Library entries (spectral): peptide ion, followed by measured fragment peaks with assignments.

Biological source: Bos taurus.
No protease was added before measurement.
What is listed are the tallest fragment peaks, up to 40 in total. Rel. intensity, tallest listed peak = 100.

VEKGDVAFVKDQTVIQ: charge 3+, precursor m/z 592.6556
[101.0713] 6 = Imm-Q
[110.0711] 19
[120.0806] 33 = Imm-F
[129.1020] 100
[130.0496] 50 = y1-NH3
[136.0755] 17
[147.0760] 94 = y1
[201.1228] 17 = a2
[207.0986] 6
[229.1178] 8 = b2
[240.1335] 7
[260.1595] 42 = y2
[471.2560] 7 = internal-VKDQ
[529.2596] 9 = b5
[554.2898] 10
[572.3000] 15
[628.3256] 17 = b6
[671.3710] 8 = a7
[685.3831] 10
[699.3638] 13 = b7
[717.3928] 7
[815.4457] 8 = b15^2+
[818.4418] 12 = a8
[846.4302] 22 = b8
[927.5443] 10
[945.5016] 30 = b9
[1026.6188] 12
[1154.7094] 7
[1288.6930] 10 = a12
[1316.6812] 10 = b12
[1350.8325] 22
[1399.7202] 44 = b13-H2O
[1417.7355] 32 = b13
[1471.7861] 13
[1488.7993] 22 = a14
[1498.7793] 24 = b14-H2O
[1512.7961] 7
[1516.7961] 32 = b14
[1775.9299] 15
[2479.3179] 7
How sure: confident